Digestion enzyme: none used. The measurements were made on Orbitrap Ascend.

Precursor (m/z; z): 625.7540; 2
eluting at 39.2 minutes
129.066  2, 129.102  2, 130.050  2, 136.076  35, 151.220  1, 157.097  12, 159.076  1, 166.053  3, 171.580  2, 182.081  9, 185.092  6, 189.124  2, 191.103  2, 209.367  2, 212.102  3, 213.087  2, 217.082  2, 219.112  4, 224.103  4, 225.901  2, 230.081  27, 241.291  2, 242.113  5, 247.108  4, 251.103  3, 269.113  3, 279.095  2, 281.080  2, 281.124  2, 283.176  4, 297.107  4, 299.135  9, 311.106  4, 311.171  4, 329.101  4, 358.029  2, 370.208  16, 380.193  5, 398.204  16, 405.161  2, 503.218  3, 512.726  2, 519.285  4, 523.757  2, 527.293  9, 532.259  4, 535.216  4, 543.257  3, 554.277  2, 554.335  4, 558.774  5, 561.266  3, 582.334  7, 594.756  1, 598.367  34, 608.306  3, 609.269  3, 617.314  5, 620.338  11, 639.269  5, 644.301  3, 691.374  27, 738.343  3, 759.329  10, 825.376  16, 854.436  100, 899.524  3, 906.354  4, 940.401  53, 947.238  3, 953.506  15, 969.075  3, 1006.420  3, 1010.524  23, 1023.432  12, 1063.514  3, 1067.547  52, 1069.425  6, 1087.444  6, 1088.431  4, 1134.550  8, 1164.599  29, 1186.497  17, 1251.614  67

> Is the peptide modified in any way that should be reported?
Yes, the peptide has oxidation on M2.

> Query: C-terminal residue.
Tyrosine, written Y.

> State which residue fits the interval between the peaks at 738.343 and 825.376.
With a residue mass of 87.032, serine (S) matches the gap of 87.033.

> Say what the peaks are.
ion	m/z
y1 +Y	182.081
y2 +D	297.107
y5 +RDA	639.269
y6 +V	738.343
y7 +S	825.376
y8 +D	940.401
y9 +M[Oxidation]	1087.444
b2 +YM[Oxidation]	311.106
b9	1069.425
b9++	535.216
y2-H2O	279.095
y9-CH4SO	1023.432
b2-CH4SO	247.108
Y immonium	136.076

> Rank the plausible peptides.
YM[Oxidation]DSVRDADY (0.99)

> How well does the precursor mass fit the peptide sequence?
By calculation the m/z is 625.7533, which means an error of +1.1 ppm.

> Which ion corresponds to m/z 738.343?
That peak, m/z 738.343, is y6: the last 6 residues (VRDADY), charge 1+.

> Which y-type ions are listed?
y1, y2, y5, y6, y7, y8 and y9.